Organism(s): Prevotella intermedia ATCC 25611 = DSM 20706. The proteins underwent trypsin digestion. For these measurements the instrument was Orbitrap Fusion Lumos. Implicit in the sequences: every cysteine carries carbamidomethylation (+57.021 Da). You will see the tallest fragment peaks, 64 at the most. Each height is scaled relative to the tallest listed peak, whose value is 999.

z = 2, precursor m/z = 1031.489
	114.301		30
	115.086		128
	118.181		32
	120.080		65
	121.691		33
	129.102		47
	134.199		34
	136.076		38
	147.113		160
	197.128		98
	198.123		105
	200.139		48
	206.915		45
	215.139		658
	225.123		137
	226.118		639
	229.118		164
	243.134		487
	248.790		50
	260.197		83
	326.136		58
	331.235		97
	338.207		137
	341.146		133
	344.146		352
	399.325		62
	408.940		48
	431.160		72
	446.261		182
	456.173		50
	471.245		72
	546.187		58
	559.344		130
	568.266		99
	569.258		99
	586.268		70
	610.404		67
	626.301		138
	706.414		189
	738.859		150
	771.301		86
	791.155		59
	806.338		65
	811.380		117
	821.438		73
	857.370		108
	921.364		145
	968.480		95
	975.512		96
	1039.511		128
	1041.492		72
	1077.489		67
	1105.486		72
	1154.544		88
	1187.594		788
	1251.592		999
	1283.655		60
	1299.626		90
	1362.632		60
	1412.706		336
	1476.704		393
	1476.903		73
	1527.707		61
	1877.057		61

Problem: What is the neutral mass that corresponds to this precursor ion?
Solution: Result 2060.963 Da; calc: (m/z − 1.00728) × 2.

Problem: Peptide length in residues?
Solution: Number of residues: 18.

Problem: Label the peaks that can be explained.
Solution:
- 120.08: imm. F
- 129.10: y1-H2O
- 147.11: y1
- 198.12: internal PQ-CO
- 215.14: a2
- 225.12: b2-H2O
- 226.12: internal PQ
- 229.12: internal LD
- 243.13: b2
- 260.20: y2
- 331.24: y3
- 338.21: b3-H2O
- 341.15: internal DPQ
- 344.15: internal LDD
- 431.16: internal PDAM[+15.9949]
- 446.26: y4
- 456.17: internal DDPQ
- 471.25: b4
- 546.19: internal PDAM[+15.9949]D
- 559.34: y5
- 568.27: b5-H2O
- 569.26: y10-NH3^2
- 586.27: b5
- 626.30: y11^2
- 706.41: y6
- 738.86: y13^2
- 811.38: b7
- 821.44: y7
- 968.48: y8
- 975.51: y9-CH4SO
- 1039.51: y9
- 1154.54: y10
- 1187.59: y11-CH4SO
- 1251.59: y11
- 1362.63: y12-NH3
- 1412.71: y13-CH4SO
- 1476.70: y13

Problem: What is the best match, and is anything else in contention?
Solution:
* EILDDPQPDAM[+15.9949]DFLDAIK (0.99)